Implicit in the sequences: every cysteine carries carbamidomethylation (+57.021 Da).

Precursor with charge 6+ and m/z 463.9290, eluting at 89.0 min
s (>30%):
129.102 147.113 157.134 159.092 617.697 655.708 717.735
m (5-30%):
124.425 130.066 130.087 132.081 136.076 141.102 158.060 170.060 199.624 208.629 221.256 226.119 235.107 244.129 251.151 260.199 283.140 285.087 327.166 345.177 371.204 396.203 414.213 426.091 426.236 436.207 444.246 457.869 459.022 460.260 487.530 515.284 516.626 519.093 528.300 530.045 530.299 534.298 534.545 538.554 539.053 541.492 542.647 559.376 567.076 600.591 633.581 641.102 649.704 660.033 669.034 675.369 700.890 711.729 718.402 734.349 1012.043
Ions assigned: y1 +K = 147.113 | y3 +SH = 371.204 | y6 +SFE = 734.349 | y7++ +H = 436.207 | y16+++ = 655.708 | y17+++ +W = 717.735 | b2 +DK = 244.129 | b3 +T = 345.177 | b4 +V = 444.246 | b5 +A = 515.284 | y1-H2O = 129.102 | y1-NH3 = 130.087 | b2-H2O = 226.119 | b3-H2O = 327.166 | b4-H2O = 426.236 | imm W = 159.092
ID: DKTVALWDLRNLKLKLHSFESHK 90%
Calculated monoisotopic mass: 2777.5341 Da; Precursor mass error: -1.3 ppm; Species: Trichoplusia ni; Residues whose order the peaks leave open: D1-K2, D8-L16, S18-E20, S21-H22

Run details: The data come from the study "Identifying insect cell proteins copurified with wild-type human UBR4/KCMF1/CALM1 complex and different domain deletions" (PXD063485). Organism: Trichoplusia ni. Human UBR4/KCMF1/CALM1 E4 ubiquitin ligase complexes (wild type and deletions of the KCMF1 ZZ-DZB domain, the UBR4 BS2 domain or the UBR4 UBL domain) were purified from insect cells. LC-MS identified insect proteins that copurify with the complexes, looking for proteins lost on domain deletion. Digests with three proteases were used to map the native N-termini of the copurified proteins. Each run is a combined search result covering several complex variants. Conditions of this sample: strain: High Five cells; material: purified recombinant human UBR4/KCMF1/CALM1 complex with copurified insect proteins; extract: HisTrap affinity and size-exclusion purification. Peptides were produced with Asp-N as the protease. Acquisition details: instrument Orbitrap Exploris 480, fragmentation HCD.